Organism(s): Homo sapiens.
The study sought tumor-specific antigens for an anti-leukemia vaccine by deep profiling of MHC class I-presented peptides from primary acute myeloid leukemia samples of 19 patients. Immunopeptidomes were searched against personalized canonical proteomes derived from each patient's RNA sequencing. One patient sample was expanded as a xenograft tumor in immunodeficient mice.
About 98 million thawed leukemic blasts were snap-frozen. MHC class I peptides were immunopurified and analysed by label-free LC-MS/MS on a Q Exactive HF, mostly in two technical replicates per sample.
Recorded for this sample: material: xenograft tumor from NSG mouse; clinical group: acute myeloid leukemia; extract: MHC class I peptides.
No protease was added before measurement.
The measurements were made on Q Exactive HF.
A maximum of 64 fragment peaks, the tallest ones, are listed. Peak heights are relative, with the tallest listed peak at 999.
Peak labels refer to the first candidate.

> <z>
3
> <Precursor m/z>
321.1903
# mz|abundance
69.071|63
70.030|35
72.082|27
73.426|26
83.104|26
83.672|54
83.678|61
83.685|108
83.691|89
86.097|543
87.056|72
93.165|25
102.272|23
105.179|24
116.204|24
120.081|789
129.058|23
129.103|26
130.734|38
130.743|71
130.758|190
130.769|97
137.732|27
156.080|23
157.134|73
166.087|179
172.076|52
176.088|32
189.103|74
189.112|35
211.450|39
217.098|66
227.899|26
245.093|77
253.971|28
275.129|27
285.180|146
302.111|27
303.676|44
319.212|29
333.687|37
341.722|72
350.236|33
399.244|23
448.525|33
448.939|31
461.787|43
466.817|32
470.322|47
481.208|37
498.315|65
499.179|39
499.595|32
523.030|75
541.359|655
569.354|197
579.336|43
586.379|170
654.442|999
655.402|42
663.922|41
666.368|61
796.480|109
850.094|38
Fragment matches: 166.09 -> y1; 399.24 -> b4; 498.32 -> b5; 569.35 -> b6; 285.18 -> b6 2+; 341.72 -> b7 2+; 796.48 -> b8; 470.32 -> a5; 541.36 -> a6; 72.08 -> immonium V; 86.10 -> immonium L/I; 87.06 -> immonium N; 120.08 -> immonium F
Best hit: GRKGVAINF
Reliability: almost certain
Modifications: none; Elemental formula: C43H72N14O11; Share of listed intensity explained: 46%; Cleavages seen: 5 of 8; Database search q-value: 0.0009; Order not shown by the fragments: G1-G4